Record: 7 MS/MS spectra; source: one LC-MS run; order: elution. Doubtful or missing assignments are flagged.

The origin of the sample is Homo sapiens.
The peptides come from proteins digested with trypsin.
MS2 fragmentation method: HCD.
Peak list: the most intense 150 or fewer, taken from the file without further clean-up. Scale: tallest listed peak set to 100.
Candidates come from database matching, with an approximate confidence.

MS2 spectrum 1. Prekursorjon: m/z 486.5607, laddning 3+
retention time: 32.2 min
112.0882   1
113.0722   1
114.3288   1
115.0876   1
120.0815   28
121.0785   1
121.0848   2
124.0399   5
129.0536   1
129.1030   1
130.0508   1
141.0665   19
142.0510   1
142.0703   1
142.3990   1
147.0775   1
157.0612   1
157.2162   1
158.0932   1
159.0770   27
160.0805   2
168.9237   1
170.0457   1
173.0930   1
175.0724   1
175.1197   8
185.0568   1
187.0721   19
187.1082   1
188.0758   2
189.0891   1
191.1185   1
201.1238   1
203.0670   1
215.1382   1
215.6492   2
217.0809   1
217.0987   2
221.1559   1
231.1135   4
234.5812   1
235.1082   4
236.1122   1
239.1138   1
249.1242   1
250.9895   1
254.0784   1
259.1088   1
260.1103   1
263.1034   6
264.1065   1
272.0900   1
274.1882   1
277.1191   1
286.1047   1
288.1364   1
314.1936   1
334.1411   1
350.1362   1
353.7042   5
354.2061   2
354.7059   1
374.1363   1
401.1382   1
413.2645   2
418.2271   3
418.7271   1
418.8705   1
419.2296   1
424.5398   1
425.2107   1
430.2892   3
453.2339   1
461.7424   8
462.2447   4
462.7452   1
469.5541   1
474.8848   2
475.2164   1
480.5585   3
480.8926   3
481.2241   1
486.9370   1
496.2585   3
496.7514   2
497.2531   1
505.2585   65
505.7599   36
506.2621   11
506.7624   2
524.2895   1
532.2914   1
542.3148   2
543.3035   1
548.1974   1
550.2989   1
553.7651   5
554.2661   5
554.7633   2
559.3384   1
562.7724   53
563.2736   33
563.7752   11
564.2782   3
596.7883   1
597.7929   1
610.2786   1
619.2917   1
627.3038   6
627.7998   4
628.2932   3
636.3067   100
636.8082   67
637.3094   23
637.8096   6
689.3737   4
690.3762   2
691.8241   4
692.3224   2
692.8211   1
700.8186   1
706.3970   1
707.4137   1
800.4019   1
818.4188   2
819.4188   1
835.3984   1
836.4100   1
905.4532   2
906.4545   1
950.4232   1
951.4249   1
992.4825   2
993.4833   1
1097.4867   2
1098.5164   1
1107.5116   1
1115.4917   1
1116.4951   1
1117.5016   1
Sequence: GEFDSSEFEVRR
Conf.: 0.99
Next best: none
Modified residues: none
Elemental formula: C62H92N18O23
Theoretical neutral mass: 1456.6583 Da
Precursor error: +1.4 ppm
Explained intensity: 90%
Protein: Sorting nexin-7 (SNX7, Q9UNH6)
Residues the ladder does not order: G1-E2, V10-R11
Peaks accounted for: 636.3067 [y10++] | 636.8082 [y10++ iso1] | 505.2585 [y8++] | 562.7724 [y9++] | 505.7599 [y8++ iso1] | 563.2736 [y9++ iso1] | 120.0815 [immonium F] | 159.0770 [a2] | 637.3094 [y10++ iso2] | 187.0721 [b2] | 563.7752 [y9++ iso2] | 506.2621 [y8++ iso2] | 175.1197 [y1] | 461.7424 [y7++] | 263.1034 [internal FD] | 637.8096 [y10++ iso3] | 627.3038 [y10-H2O++] | 353.7042 [y5++] | 553.7651 [y9-H2O++] | 554.2661 [y9-H2O++ iso1] | 627.7998 [y10-H2O++ iso1] | 689.3737 [y5-NH3] | 462.2447 [y7++ iso1] | 691.8241 [y11-H2O++] | 235.1082 [internal FD-CO] | 480.5585 [prec-H2O+++] | 480.8926 [prec-H2O+++ iso1] | 496.2585 [y8-H2O++] | 430.2892 [y3] | 564.2782 [y9++ iso3] | 418.2271 [y6++] | 121.0848 [immonium F iso1] | 692.3224 [y11-H2O++ iso1] | 506.7624 [y8++ iso3] | 354.2061 [y5++ iso1] | 818.4188 [y6-NH3] | 413.2645 [y3-NH3] | 554.7633 [y9-H2O++ iso2] | 992.4825 [y8-NH3] | 690.3762 [y5-NH3 iso1] | 905.4532 [y7-NH3] | 188.0758 [b2 iso1] | 215.6492 [y3++] | 160.0805 [a2 iso1] | 706.3970 [y5] | 424.5398 [y10+++] | 1107.5116 [y9-NH3] | 259.1088 [internal EF-H2O] | 175.0724 [internal SS] | 418.7271 [y6++ iso1] | 481.2241 [prec-H2O+++ iso2] | 993.4833 [y8-NH3 iso1] | 906.4545 [y7-NH3 iso1] | 462.7452 [y7++ iso2] | 249.1242 [internal EF-CO] | 112.0882 [immonium R-NH3] | 559.3384 [y4] | 264.1065 [internal FD iso1] | 692.8211 [y11-H2O++ iso2] | 334.1411 [b3] | 350.1362 [internal FDS] | 203.0670 [internal DS] | 277.1191 [internal EF] | 157.0612 [internal SS-H2O] | 314.1936 [y2-NH3] | 158.0932 [y1-NH3] | 819.4188 [y6-NH3 iso1] | 236.1122 [internal FD-CO iso1] | 419.2296 [y6++ iso2] | 217.0809 [internal SE] | 453.2339 [y7-NH3++] | 147.0775 [internal SS-CO] | 532.2914 [internal FEVR] | 354.7059 [y5++ iso2] | 185.0568 [internal DS-H2O] | 189.0891 [internal SE-CO] | 260.1103 [internal EF-H2O iso1]

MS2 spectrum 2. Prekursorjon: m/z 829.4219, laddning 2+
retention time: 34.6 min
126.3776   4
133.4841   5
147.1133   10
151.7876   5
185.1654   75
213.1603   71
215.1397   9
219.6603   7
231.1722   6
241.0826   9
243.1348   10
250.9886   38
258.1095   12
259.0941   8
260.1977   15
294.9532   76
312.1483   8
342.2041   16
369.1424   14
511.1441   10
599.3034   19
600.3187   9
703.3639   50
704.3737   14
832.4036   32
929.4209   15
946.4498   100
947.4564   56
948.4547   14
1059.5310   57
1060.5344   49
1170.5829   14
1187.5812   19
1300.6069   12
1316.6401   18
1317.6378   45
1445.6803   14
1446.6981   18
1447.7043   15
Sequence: VLEEQINEGEQQ[+0.9840]LK
Conf.: 0.55
Next best: VLEEQINEGEQ[+0.9840]QLK 0.40
Positional isomers that this scan does not fully resolve.
Protein: Sorting nexin-4 (SNX4, O95219)
Peaks accounted for (best match): 946.4498 [y8] | 185.1654 [a2] | 213.1603 [b2] | 1059.5310 [y9] | 947.4564 [y8 iso1] | 703.3639 [y6] | 1060.5344 [y9 iso1] | 832.4036 [y7] | 1187.5812 [y10] | 599.3034 [b5] | 1316.6401 [y11] | 342.2041 [b3] | 260.1977 [y2] | 929.4209 [y8-NH3] | 1445.6803 [y12] | 704.3737 [y6 iso1] | 948.4547 [y8 iso2] | 258.1095 [internal EQ] | 243.1348 [internal LE] | 147.1133 [y1] | 241.0826 [internal EE-H2O] | 215.1397 [internal LE-CO] | 259.0941 [internal EE]

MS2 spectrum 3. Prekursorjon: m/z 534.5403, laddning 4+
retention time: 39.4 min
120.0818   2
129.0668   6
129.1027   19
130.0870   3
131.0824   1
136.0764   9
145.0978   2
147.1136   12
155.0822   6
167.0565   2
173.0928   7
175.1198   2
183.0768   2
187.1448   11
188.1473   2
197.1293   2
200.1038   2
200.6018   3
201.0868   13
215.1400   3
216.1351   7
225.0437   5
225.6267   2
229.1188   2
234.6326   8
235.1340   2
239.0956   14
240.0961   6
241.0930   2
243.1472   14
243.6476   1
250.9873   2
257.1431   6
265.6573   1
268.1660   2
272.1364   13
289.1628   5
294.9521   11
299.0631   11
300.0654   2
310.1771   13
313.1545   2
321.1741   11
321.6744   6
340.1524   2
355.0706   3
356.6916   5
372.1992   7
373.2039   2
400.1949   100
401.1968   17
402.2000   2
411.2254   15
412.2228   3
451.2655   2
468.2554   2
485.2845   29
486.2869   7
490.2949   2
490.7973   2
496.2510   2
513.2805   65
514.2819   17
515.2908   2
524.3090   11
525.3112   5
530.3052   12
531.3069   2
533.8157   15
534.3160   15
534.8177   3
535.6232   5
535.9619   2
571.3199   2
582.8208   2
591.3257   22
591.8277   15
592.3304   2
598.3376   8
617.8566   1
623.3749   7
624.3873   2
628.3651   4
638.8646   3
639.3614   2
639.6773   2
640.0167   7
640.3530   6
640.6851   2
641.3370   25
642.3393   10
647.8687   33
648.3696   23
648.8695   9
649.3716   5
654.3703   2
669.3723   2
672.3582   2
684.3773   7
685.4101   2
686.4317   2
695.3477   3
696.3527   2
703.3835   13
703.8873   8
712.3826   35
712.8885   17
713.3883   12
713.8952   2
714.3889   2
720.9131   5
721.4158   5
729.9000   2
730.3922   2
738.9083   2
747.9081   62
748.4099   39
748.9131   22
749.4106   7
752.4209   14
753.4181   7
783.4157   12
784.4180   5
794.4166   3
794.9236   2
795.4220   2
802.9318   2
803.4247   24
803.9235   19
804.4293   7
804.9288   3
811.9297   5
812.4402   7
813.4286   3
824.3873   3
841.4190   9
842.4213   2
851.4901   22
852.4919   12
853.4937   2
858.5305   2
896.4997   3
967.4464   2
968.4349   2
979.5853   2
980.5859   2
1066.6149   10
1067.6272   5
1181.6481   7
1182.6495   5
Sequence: RDQIQAELDSKVEVLTYK
Conf.: 0.99
Next best: none
Modified residues: none
Elemental formula: C93H155N25O32
Theoretical neutral mass: 2134.1270 Da
Precursor error: +2.4 ppm
Explained intensity: 76%
Protein: Sorting nexin-7 (SNX7, Q9UNH6)
Residues the ladder does not order: R1-D2
Peaks accounted for: 400.1949 [b3] | 513.2805 [b4] | 747.9081 [y13++] | 748.4099 [y13++ iso1] | 712.3826 [b6] | 647.8687 [y11++] | 485.2845 [a4] | 641.3370 [b5] | 803.4247 [y14-NH3++] | 648.3696 [y11++ iso1] | 851.4901 [y7] | 748.9131 [y13++ iso2] | 591.3257 [y10++] | 129.1027 [y1-H2O] | 803.9235 [y14-NH3++ iso1] | 514.2819 [b4 iso1] | 401.1968 [b3 iso1] | 591.8277 [y10++ iso1] | 411.2254 [y3] | 752.4209 [y6] | 201.0868 [internal AE] | 272.1364 [b2] | 310.1771 [y2] | 703.3835 [y12-H2O++] | 713.3883 [b6 iso1] | 147.1136 [y1] | 852.4919 [y7 iso1] | 524.3090 [y4] | 187.1448 [internal LT-CO] | 321.1741 [b5++] | 642.3393 [b5 iso1] | 1066.6149 [y9] | 136.0764 [immonium Y] | 648.8695 [y11++ iso2] | 841.4190 [b7] | 703.8873 [y12-H2O++ iso1] | 486.2869 [a4 iso1] | 1181.6481 [y10] | 749.4106 [y13++ iso3] | 623.3749 [y5] | 173.0928 [internal AE-CO] | 216.1351 [internal SK] | 372.1992 [a3] | 684.3773 [a6] | 804.4293 [y14-NH3++ iso2] | 753.4181 [y6 iso1] | 257.1431 [b4++] | 321.6744 [b5++ iso1] | 1182.6495 [y10 iso1] | 1067.6272 [y9 iso1] | 356.6916 [b6++] | 525.3112 [y4 iso1] | 649.3716 [y11++ iso3] | 215.1400 [internal LT] | 804.9288 [y14-NH3++ iso3] | 695.3477 [b6-NH3] | 824.3873 [b7-NH3] | 200.6018 [b3++] | 130.0870 [y1-NH3] | 638.8646 [y11-H2O++] | 813.4286 [a7] | 802.9318 [y14-H2O++] | 979.5853 [y8] | 229.1188 [internal LD] | 496.2510 [b4-NH3] | 639.3614 [y11-H2O++ iso1] | 197.1293 [internal LT-H2O] | 842.4213 [b7 iso1] | 490.2949 [y8++] | 490.7973 [y8++ iso1] | 592.3304 [y10++ iso2] | 853.4937 [y7 iso2] | 373.2039 [a3 iso1] | 980.5859 [y8 iso1] | 738.9083 [y13-H2O++] | 200.1038 [internal QA] | 402.2000 [b3 iso2] | 714.3889 [b6 iso2] | 183.0768 [internal AE-H2O] | 696.3527 [b6-NH3 iso1] | 188.1473 [internal LT-CO iso1]

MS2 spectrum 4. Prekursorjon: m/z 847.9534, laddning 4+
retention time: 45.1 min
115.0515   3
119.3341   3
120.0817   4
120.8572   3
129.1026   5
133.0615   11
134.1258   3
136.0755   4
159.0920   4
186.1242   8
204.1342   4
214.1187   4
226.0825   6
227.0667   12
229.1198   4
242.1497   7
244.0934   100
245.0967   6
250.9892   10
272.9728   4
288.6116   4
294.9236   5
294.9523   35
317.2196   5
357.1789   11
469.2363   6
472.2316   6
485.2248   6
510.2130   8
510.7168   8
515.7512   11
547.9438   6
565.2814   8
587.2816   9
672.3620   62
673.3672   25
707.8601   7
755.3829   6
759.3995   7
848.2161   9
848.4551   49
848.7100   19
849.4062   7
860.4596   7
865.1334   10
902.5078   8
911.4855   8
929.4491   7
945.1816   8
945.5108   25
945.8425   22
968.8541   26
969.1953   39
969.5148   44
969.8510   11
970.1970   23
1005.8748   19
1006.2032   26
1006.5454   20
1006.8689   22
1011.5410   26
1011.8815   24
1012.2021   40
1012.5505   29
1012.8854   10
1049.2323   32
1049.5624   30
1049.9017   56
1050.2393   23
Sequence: DQIQAELDSKVEVLTYKKADTDLLPEEIGK
Conf.: 0.90
Next best: none
Modified residues: none
Elemental formula: C149H246N36O53
Theoretical neutral mass: 3387.7661 Da
Precursor error: +5.4 ppm
Explained intensity: 51%
Protein: Sorting nexin-7 (SNX7, Q9UNH6)
Residues the ladder does not order: D1-Q2, E6-T15, Y16-L24, P25-E27, G29-K30
Peaks accounted for: 244.0934 [b2] | 672.3620 [y6] | 1049.9017 [y28+++ iso2] | 969.1953 [y26+++ iso1] | 1049.2323 [y28+++] | 1049.5624 [y28+++ iso1] | 1011.5410 [y27+++] | 968.8541 [y26+++] | 673.3672 [y6 iso1] | 945.5108 [y25+++ iso1] | 1011.8815 [y27+++ iso1] | 1050.2393 [y28+++ iso3] | 945.8425 [y25+++ iso2] | 227.0667 [b2-NH3] | 357.1789 [b3] | 945.1816 [y25+++] | 186.1242 [y2-H2O] | 242.1497 [internal QI] | 860.4596 [y15++] | 245.0967 [b2 iso1] | 226.0825 [b2-H2O] | 317.2196 [y3] | 129.1026 [y1-H2O] | 229.1198 [internal LD] | 136.0755 [immonium Y] | 204.1342 [y2]

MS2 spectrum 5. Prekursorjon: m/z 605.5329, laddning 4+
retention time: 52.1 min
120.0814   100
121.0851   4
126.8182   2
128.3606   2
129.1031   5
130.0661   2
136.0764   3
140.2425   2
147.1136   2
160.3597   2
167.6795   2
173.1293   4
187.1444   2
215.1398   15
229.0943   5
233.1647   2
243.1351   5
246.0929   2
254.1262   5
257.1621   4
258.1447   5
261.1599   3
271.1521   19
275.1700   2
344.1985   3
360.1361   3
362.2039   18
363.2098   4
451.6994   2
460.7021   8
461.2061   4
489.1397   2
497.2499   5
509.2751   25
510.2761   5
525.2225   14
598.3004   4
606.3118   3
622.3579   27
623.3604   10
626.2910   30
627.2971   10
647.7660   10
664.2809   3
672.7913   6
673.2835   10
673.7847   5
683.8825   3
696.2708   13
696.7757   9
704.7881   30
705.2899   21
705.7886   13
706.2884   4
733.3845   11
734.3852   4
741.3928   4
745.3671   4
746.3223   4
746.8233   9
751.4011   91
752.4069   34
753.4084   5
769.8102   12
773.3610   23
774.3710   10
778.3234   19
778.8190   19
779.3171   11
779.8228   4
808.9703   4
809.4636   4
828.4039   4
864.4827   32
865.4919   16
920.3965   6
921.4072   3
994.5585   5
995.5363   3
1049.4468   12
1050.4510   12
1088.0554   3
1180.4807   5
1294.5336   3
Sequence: NRPEEFM[+15.9949]EMNNFIELFSQK
Conf.: 0.99
Next best: none
Modified residues: oxidation on M7
Elemental formula: C106H159N27O34S2
Theoretical neutral mass: 2418.0984 Da
Precursor error: +1.7 ppm
Explained intensity: 90%
Protein: Sorting nexin-7 (SNX7, Q9UNH6)
Residues the ladder does not order: N1-R2, P3-E4
Peaks accounted for: 120.0814 [immonium F] | 751.4011 [y6] | 752.4069 [y6 iso1] | 864.4827 [y7] | 626.2910 [b5] | 704.7881 [b11++] | 622.3579 [y5] | 509.2751 [y4] | 773.3610 [b6] | 705.2899 [b11++ iso1] | 778.8190 [b12++ iso1] | 271.1521 [b2] | 778.3234 [b12++] | 362.2039 [y3] | 865.4919 [y7 iso1] | 215.1398 [internal IE-CO] | 525.2225 [b8++] | 705.7886 [b11++ iso2] | 696.2708 [b11-NH3++] | 1050.4510 [b8 iso1] | 1049.4468 [b8] | 769.8102 [b12-NH3++] | 733.3845 [y6-H2O] | 779.3171 [b12++ iso2] | 623.3604 [y5 iso1] | 774.3710 [b6 iso1] | 627.2971 [b5 iso1] | 647.7660 [b10++] | 696.7757 [b11-NH3++ iso1] | 460.7021 [b7++] | 920.3965 [b7] | 254.1262 [b2-NH3] | 497.2499 [b4] | 258.1447 [y2-NH3] | 229.0943 [internal NN] | 243.1351 [internal IE] | 1180.4807 [b9] | 753.4084 [y6 iso2] | 129.1031 [y1-H2O] | 510.2761 [y4 iso1] | 461.2061 [b7++ iso1] | 745.3671 [a6] | 706.2884 [b11++ iso3] | 734.3852 [y6-H2O iso1] | 598.3004 [a5] | 363.2098 [y3 iso1] | 779.8228 [b12++ iso3] | 121.0851 [immonium F iso1] | 257.1621 [y2-H2O] | 921.4072 [b7 iso1] | 261.1599 [internal FI] | 1294.5336 [b10] | 360.1361 [internal MNN] | 344.1985 [y3-H2O] | 275.1700 [y2] | 451.6994 [b7-H2O++] | 147.1136 [y1] | 233.1647 [internal FI-CO] | 246.0929 [internal MN]

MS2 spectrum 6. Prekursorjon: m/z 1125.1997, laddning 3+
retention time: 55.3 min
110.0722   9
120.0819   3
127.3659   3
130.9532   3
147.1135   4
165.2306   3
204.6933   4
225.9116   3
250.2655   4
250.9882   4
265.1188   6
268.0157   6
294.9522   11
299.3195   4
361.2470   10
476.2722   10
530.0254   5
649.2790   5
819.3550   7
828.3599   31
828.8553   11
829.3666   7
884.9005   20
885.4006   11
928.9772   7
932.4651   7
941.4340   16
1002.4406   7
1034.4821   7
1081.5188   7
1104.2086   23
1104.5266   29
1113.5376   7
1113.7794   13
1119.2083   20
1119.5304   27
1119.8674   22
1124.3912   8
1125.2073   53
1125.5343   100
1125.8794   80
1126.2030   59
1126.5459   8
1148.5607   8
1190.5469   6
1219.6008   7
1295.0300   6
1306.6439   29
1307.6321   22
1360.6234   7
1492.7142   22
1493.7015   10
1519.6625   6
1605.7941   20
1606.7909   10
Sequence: EYFDEM[+15.9949]KEYGPIHILWSASEEDLVDTLK
Conf.: 0.90
Next best: none
Modified residues: oxidation on M6
Elemental formula: C153H225N33O51S
Theoretical neutral mass: 3372.5748 Da
Precursor error: +0.7 ppm
Explained intensity: 54%
Protein: Sorting nexin-7 (SNX7, Q9UNH6)
Residues the ladder does not order: E1-H13, S19-V24, T26-L27
Peaks accounted for: 1125.5343 [prec+++ iso1] | 1125.2073 [prec+++] | 828.3599 [b13++] | 1104.5266 [b18-H2O++] | 1306.6439 [y12] | 1492.7142 [y13] | 884.9005 [b14++] | 1605.7941 [y14] | 1119.2083 [prec-H2O+++] | 941.4340 [b15++] | 828.8553 [b13++ iso1] | 885.4006 [b14++ iso1] | 476.2722 [y4] | 1606.7909 [y14 iso1] | 361.2470 [y3] | 110.0722 [immonium H] | 1148.5607 [y10] | 1113.5376 [b18++] | 1034.4821 [b16++] | 819.3550 [b13-H2O++] | 1219.6008 [y11] | 265.1188 [a2] | 147.1135 [y1] | 120.0819 [immonium F]

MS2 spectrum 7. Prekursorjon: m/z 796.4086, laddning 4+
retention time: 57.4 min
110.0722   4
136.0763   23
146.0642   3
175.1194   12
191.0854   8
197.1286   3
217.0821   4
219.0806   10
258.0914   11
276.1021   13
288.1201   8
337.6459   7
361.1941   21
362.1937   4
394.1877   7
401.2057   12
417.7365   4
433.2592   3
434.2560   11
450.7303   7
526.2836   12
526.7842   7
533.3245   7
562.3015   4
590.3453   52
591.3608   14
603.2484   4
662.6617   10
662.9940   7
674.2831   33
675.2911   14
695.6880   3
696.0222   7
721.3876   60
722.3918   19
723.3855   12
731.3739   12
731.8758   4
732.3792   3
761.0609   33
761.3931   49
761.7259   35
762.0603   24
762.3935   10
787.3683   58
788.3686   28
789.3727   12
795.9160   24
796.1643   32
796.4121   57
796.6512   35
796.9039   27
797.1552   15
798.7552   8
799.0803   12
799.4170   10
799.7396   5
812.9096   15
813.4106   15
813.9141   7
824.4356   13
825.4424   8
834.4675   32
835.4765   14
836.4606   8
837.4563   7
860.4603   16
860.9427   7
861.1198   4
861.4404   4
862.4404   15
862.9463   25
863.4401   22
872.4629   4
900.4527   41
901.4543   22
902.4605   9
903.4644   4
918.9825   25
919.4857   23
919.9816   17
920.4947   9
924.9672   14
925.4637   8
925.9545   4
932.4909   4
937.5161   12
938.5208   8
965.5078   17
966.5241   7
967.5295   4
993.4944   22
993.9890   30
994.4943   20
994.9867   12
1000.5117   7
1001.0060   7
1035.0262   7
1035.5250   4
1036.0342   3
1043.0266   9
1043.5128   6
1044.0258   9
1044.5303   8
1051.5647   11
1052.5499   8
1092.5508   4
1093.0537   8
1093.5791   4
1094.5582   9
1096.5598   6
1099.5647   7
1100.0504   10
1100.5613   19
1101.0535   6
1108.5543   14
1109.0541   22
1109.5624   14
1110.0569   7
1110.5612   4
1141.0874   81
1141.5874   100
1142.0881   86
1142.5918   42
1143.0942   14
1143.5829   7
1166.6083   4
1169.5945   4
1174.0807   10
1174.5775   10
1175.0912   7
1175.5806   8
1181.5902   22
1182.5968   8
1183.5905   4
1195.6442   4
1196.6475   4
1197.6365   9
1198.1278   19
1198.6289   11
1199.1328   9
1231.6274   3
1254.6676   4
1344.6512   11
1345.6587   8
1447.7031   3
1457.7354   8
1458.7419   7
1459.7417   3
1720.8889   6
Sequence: MSGLSEALLPVVHEYVLYSEMLMGVMKR
Conf.: 0.99
Next best: none
Modified residues: none
Elemental formula: C142H232N34O40S4
Theoretical neutral mass: 3181.6048 Da
Precursor error: +0.2 ppm
Explained intensity: 52%
Protein: Sorting nexin-7 (SNX7, Q9UNH6)
Residues the ladder does not order: M1-S2, L4-A7, E14-V16, M26-K27
Peaks accounted for: 1141.5874 [y19++ iso1] | 1142.0881 [y19++ iso2] | 1141.0874 [y19++] | 721.3876 [y6] | 796.4121 [prec++++] | 590.3453 [y5] | 761.3931 [y19+++ iso1] | 1142.5918 [y19++ iso3] | 761.7259 [y19+++ iso2] | 761.0609 [y19+++] | 834.4675 [y7] | 993.9890 [y16++ iso1] | 762.0603 [y19+++ iso3] | 136.0763 [immonium Y] | 1181.5902 [y10] | 993.4944 [y16++] | 361.1941 [y6++] | 994.4943 [y16++ iso2] | 1100.5613 [b20-H2O++] | 722.3918 [y6 iso1] | 965.5078 [y8] | 924.9672 [y15++] | 835.4765 [y7 iso1] | 276.1021 [b3] | 175.1194 [y1] | 723.3855 [b14-H2O++] | 401.2057 [internal LSEA] | 434.2560 [y3] | 258.0914 [b3-H2O] | 1344.6512 [y11] | 662.6617 [y16+++] | 219.0806 [b2] | 1094.5582 [y9] | 1043.0266 [y17++] | 798.7552 [y20+++] | 1093.0537 [y18++ iso1] | 1182.5968 [y10 iso1] | 836.4606 [y21+++] | 1457.7354 [y12] | 191.0854 [a2] | 288.1201 [internal SEA] | 1345.6587 [y11 iso1] | 925.4637 [y15++ iso1] | 1458.7419 [y12 iso1] | 696.0222 [y17+++ iso1] | 533.3245 [y4] | 662.9940 [y16+++ iso1] | 1101.0535 [b20-H2O++ iso1] | 562.3015 [internal PVVHE] | 1183.5905 [y10 iso2] | 217.0821 [internal SE] | 110.0722 [immonium H] | 1092.5508 [y18++] | 417.7365 [y7++] | 1231.6274 [b22++] | 197.1286 [internal PV] | 1459.7417 [y12 iso2] | 695.6880 [y17+++] | 433.2592 [internal PVVH]